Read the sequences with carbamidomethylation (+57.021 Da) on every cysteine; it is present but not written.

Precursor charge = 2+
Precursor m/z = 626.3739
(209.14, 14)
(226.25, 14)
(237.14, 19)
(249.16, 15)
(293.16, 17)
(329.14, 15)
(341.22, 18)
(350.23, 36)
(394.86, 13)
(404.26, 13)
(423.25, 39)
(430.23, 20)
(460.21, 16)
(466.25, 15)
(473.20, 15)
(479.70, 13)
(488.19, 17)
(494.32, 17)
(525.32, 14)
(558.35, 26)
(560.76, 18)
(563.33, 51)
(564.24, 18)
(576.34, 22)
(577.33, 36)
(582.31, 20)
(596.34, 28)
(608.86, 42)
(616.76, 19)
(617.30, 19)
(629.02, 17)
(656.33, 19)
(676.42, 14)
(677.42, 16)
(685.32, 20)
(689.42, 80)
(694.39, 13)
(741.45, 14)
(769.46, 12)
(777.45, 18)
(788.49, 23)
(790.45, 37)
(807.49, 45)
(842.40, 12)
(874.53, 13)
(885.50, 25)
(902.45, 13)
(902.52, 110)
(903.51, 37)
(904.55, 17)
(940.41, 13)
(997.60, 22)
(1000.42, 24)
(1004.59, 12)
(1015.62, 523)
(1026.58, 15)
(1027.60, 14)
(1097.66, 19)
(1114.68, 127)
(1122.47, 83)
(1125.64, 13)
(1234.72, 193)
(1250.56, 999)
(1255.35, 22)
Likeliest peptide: HVLNVLNK(hib)TK
P(correct): 85%
Alternative assignments: none of these, probability 15%
Formula: C56H98N16O16
Matched intensity: 34%
Backbone bonds with an ion: 8 of 9
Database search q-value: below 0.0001
Neutral mass: 1250.733 Da
Order not shown by the fragments: T9-K10
Identified fragments: y4+ (576.34), y5+ (689.42), y6+ (788.49), y7+ (902.52), y8+ (1015.62), y9+ (1114.68), b2+ (237.14), b5+ (563.33), b6+ (676.42), b7+ (790.45), b8+ (1004.59), y7-NH3+ (885.50), y8-H2O+ (997.60), y9-NH3+ (1097.66), a2+ (209.14), internal NK(hib)T (430.23)

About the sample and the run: Sample species: Mus musculus. Recorded for this sample: material: kidney. Proteolysis was carried out with trypsin. What were the spectra measured on? timsTOF Pro. Where isotope peaks gave a fragment's charge, it was converted to its singly charged m/z.